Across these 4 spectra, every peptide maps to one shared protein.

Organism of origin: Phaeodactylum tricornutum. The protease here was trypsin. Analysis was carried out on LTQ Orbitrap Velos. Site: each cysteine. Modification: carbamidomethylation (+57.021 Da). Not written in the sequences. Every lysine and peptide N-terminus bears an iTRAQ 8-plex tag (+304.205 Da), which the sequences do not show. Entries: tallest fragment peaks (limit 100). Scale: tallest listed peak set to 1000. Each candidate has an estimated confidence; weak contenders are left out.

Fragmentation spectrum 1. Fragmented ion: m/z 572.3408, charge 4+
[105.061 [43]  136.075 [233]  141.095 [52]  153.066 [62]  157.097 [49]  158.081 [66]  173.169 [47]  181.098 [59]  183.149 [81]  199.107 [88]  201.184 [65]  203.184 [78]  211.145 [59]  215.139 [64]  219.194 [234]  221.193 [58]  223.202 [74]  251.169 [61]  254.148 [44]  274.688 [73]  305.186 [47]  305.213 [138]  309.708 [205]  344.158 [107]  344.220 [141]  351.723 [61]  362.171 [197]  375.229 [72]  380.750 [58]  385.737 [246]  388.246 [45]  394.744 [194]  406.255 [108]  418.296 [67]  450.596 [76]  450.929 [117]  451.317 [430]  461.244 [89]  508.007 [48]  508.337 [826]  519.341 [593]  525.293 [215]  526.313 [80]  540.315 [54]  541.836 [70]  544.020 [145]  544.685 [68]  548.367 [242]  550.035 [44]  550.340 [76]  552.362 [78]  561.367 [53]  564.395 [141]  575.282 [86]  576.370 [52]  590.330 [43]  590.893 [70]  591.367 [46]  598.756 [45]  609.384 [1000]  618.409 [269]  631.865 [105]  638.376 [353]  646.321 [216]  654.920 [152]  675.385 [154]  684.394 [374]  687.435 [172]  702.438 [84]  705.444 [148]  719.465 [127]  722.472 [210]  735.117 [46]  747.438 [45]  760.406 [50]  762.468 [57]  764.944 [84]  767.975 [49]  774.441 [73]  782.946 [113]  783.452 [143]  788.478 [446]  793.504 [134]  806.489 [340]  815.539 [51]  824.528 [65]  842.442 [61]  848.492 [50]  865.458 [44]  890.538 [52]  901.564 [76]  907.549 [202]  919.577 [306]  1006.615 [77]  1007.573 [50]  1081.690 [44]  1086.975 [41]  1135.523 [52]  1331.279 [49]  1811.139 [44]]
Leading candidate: TLVSTLPTYVNALTGK
ID confidence: very strong
Peak assignments: 136.08 [Y immonium] | 181.10 [int(PT-H2O)] | 183.15 [int(LP-CO)] | 199.11 [int(PT)] | 211.15 [int(LP)] | 215.14 [int(TL)] | 305.21 [cleaved tag] | 344.16 [int(PTY-H2O)] | 362.17 [int(PTY)] | 388.25 [y5-H2O²⁺] | 406.26 [b1] | 451.32 [y1] | 508.34 [y2] | 519.34 [b2] | 575.28 [int(PTYVN)] | 591.37 [y3-H2O] | 609.38 [y3] | 618.41 [b3] | 646.32 [int(PTYVNA)] | 675.39 [y10-H2O²⁺] | 684.39 [y10²⁺] | 687.44 [b4-H2O] | 705.44 [b4] | 722.47 [y4] | 782.95 [y12-NH3²⁺] | 783.45 [y12-NH3²⁺+i] | 788.48 [b5-H2O] | 793.50 [y5] | 806.49 [b5] | 901.56 [b6-H2O] | 907.55 [y6] | 919.58 [b6] | 1006.62 [y7]

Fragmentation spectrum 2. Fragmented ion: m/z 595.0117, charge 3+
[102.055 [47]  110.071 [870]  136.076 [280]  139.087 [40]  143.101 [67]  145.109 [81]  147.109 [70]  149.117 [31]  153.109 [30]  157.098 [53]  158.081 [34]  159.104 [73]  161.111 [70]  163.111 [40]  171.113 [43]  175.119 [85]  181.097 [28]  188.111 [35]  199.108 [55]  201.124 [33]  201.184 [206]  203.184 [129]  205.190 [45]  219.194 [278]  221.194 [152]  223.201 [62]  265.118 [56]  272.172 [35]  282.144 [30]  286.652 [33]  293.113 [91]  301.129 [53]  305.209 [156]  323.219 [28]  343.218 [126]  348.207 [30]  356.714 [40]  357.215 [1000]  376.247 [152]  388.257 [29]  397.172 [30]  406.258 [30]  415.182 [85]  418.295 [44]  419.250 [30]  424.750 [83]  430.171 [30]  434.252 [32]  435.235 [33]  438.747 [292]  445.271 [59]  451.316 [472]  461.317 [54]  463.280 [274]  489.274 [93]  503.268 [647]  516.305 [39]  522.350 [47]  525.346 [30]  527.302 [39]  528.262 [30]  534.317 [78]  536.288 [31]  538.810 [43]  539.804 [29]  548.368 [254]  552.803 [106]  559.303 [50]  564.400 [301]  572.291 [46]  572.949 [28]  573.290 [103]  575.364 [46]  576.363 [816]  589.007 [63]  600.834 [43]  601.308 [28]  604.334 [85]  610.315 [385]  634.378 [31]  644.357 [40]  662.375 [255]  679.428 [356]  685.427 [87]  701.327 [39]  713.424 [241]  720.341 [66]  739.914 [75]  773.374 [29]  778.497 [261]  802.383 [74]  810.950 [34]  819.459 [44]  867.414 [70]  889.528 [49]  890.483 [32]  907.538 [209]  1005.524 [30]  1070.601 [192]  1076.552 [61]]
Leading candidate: TGIHYEVDLK
ID confidence: very strong
Peak assignments: 102.06 [E immonium] | 110.07 [H immonium] | 136.08 [Y immonium] | 171.11 [int(GI)] | 265.12 [int(YE-CO)] | 293.11 [int(YE)] | 301.13 [int(HY)] | 348.21 [b4-H2O²⁺] | 357.22 [b4²⁺] | 406.26 [b1] | 430.17 [int(HYE)] | 438.75 [b5²⁺] | 445.27 [b2-H2O] | 451.32 [y1] | 463.28 [b2] | 503.27 [b6²⁺] | 548.37 [a3] | 552.80 [b7²⁺] | 564.40 [y2] | 576.36 [b3] | 589.01 [precursor-H2O³⁺] | 601.31 [b8-H2O²⁺] | 604.33 [y7²⁺] | 610.32 [b8²⁺] | 679.43 [y3] | 685.43 [a4] | 713.42 [b4] | 778.50 [y4] | 889.53 [y5-H2O] | 907.54 [y5] | 1005.52 [b6] | 1070.60 [y6]

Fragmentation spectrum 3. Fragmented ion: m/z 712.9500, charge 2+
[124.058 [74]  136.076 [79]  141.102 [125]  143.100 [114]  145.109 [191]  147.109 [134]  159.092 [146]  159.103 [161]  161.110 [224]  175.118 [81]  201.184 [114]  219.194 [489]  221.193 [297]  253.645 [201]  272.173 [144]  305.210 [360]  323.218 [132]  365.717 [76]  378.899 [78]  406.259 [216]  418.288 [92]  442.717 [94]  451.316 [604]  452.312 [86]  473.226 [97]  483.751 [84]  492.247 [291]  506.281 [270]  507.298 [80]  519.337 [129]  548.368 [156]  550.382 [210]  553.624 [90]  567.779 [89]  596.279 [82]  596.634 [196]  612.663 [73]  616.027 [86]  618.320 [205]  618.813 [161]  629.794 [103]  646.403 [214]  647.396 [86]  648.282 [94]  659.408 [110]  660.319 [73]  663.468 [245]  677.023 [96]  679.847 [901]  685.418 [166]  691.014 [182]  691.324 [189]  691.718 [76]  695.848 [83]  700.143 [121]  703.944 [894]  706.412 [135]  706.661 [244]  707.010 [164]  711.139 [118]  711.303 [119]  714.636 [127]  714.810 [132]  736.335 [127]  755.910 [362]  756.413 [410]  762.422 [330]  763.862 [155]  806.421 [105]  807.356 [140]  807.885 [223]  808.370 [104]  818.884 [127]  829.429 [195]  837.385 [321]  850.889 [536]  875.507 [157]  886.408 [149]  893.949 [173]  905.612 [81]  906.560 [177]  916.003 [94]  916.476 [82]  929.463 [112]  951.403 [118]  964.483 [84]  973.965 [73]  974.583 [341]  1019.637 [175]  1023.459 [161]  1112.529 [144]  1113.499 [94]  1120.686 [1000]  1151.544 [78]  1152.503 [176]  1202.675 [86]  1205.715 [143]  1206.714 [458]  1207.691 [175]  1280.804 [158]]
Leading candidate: TIQDIVK
ID confidence: strong
Peak assignments: 305.21 [cleaved tag] | 406.26 [b1] | 451.32 [y1] | 519.34 [b2] | 550.38 [y2] | 647.40 [b3] | 663.47 [y3] | 703.94 [precursor-H2O²⁺] | 762.42 [b4] | 875.51 [b5] | 906.56 [y5] | 974.58 [b6] | 1019.64 [y6]

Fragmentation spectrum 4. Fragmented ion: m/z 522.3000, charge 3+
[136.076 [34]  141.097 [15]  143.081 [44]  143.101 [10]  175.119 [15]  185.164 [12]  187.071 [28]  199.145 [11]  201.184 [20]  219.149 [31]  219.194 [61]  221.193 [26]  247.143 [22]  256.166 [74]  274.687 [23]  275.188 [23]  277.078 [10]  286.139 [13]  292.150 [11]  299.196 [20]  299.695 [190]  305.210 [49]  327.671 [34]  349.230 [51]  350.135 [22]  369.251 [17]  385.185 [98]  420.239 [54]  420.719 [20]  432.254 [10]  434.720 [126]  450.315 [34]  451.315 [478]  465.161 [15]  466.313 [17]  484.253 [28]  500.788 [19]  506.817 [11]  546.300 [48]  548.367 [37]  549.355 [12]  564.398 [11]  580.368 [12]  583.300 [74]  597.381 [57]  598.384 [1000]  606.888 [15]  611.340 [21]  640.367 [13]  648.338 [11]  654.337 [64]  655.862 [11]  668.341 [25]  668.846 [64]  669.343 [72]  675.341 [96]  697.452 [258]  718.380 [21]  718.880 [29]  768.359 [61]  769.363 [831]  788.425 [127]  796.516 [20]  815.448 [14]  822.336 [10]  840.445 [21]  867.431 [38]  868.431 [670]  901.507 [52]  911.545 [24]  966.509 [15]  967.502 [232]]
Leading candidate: DYADVVFK
ID confidence: very strong
Peak assignments: 136.08 [Y immonium] | 187.07 [int(AD)] | 199.15 [int(VV)] | 219.15 [int(VF-CO)] | 247.14 [int(VF)] | 286.14 [int(ADV)] | 299.70 [y2²⁺] | 305.21 [cleaved tag] | 349.23 [y3²⁺] | 350.14 [int(YAD)] | 420.24 [b1] | 451.32 [y1] | 583.30 [b2] | 598.38 [y2] | 654.34 [b3] | 697.45 [y3] | 769.36 [b4] | 796.52 [y4] | 868.43 [b5] | 911.55 [y5] | 967.50 [b6]

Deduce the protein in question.
Protein translocase subunit SecA (secA, B7FNY2).

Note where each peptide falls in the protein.
TLVSTLPTYVNALTGK (113-128), TGIHYEVDLK (257-266), DYADVVFK (421-428), TIQDIVK (772-778).

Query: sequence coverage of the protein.
The sequence coverage is 41 of 935 residues, equal to 4%.